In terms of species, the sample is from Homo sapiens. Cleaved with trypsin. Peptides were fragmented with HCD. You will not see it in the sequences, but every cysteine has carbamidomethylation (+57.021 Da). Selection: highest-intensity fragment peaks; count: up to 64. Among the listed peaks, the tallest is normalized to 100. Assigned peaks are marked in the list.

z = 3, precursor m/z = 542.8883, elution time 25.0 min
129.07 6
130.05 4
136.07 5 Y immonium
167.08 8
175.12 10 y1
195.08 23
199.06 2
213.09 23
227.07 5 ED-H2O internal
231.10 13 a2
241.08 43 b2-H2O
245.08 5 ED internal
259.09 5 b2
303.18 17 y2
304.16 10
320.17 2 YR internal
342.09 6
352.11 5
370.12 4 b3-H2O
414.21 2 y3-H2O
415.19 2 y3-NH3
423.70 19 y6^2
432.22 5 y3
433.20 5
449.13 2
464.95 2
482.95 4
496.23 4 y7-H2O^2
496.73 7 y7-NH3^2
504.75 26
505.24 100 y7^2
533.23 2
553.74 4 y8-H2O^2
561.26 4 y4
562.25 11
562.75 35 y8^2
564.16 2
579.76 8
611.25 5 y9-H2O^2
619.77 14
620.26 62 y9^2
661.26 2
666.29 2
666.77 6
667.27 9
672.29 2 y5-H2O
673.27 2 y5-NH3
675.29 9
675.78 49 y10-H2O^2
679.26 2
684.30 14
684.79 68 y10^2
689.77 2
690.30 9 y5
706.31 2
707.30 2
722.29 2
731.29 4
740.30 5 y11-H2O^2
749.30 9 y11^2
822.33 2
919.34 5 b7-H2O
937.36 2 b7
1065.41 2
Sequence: EEEDDYRQ(deam)EEQR (prob. 90%); alternatively EEEDDYRQEEQ(deam)R (prob. 10%)
Localization is not certain.
PTMs: deamidation on Q8
Theoretical neutral mass: 1625.6441 Da
Matched intensity: 70%
Bonds covered: 11 of 11
Protein's organism: Homo sapiens
Precursor neutral mass: 1625.643 Da